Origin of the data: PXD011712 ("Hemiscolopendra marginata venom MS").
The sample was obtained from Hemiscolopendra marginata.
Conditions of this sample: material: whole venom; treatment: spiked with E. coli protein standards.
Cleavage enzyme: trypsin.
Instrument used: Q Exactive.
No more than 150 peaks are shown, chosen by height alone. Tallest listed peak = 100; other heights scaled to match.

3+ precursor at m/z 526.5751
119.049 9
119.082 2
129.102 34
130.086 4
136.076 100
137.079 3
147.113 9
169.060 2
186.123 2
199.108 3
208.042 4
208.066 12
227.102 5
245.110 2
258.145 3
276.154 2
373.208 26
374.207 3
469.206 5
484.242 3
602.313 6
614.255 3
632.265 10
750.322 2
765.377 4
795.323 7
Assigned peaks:
ion	m/z
y1 +K	147.11
y2 +E	276.15
y3 +P	373.21
y5 +TQ	602.31
y6 +Y	765.38
y1-H2O	129.10
y1-NH3	130.09
y2-H2O	258.15
y4-NH3	484.24
b2-H2O	169.06
b5-H2O	469.21
b6-H2O	632.27
b7-H2O	795.32
int. GK	186.12
int. PE-CO	199.11
int. PE	227.10
imm. Y	136.08
imm. Y M+1	137.08
y3 M+1	374.21
ID: EGDGKYYYTQPEK
Assignment confidence: highly likely, 90%
Mass error: -0.7 ppm; From protein: Venom protein (A0A646QCB8); Residues: 90-102; Stretches of unproven order: E1-Y7, T9-Q10